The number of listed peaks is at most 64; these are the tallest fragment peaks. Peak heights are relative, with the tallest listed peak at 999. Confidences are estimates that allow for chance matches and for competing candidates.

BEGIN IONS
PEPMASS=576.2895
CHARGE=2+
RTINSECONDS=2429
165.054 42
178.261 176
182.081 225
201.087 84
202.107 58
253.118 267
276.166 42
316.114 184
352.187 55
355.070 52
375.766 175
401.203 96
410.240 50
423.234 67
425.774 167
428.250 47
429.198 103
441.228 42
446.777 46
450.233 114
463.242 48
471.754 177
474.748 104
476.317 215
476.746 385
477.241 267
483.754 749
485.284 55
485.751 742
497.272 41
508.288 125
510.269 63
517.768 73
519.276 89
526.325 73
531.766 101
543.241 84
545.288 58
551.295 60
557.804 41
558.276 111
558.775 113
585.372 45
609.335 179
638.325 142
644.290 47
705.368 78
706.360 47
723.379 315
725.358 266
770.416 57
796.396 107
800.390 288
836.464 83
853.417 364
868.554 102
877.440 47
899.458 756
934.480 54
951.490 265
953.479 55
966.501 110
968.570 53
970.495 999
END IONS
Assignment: AEDLNTRVAY (prob. 0.99)
Molecular formula: C49H78N14O18 | Theoretical neutral mass: 1150.5619 Da | Matched intensity: 58% | Bond coverage: 8 of 9 | Source protein: Transmembrane emp24 domain-containing protein 7 (TMED7, Q9Y3B3) | Position in protein: 179-188 | Species: Homo sapiens
Fragment ions: y1 182.081; b2 201.087; y2 253.118; b3 316.114; y3 352.187; a4 401.203; b4 429.198; b8-H2O²⁺ 441.228; b8²⁺ 450.233; b9-H2O²⁺ 476.746; b9-NH3²⁺ 477.241; int LNTR 485.284; b9²⁺ 485.751; y4 508.288; y9-H2O²⁺ 531.766; b5 543.241; y5 609.335; b6 644.290; y6-H2O 705.368; y6 723.379; b7 800.390; y7 836.464; b8 899.458; y8 951.490; b9 970.495

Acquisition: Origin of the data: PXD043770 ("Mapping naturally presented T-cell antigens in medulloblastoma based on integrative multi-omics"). The material is from Homo sapiens. Conditions of this sample: material: brain tumor tissue; clinical group: medulloblastoma; extract: HLA class I immunoprecipitation (W6/32). No protease was used to prepare these peptides. MS2 spectra: CID, acquired on Orbitrap Fusion Lumos.